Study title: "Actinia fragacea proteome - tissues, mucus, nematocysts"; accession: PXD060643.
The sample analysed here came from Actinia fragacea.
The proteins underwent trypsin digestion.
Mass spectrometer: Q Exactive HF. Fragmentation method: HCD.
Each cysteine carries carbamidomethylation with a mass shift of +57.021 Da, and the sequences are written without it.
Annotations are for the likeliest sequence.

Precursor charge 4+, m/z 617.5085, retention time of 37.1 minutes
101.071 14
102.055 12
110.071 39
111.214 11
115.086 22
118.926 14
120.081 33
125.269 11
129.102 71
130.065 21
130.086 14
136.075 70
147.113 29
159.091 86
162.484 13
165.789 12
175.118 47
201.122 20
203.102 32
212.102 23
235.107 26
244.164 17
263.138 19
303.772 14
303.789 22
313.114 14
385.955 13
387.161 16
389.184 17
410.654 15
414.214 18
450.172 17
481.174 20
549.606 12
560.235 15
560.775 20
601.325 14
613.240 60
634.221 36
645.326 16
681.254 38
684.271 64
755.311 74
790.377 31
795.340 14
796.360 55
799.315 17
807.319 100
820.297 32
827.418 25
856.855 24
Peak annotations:
102.055 immonium E
110.071 immonium H
136.075 immonium Y
159.091 immonium W
175.118 y(1)
235.107 int(AY)
387.161 b(3)
410.654 b(6)^2
450.172 y(3)
481.174 int(HNND)
613.240 y(4)
634.221 b(5)
684.271 y(5)
755.311 y(6)
807.319 b(13)^2
820.297 b(6)
856.855 b(14)^2
Top hit: RDDCSWIAEHNNDVAAYCDR
Confidence: 90%
Competing matches: n/a
PTMs: only the fixed ones; Theoretical neutral mass: 2466.0077 Da; Share of listed intensity explained: 50%; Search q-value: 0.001; Observed mass: 2466.005 Da; Stretches of unproven order: R1-D3, C4-S5, I7-D13, C18-D19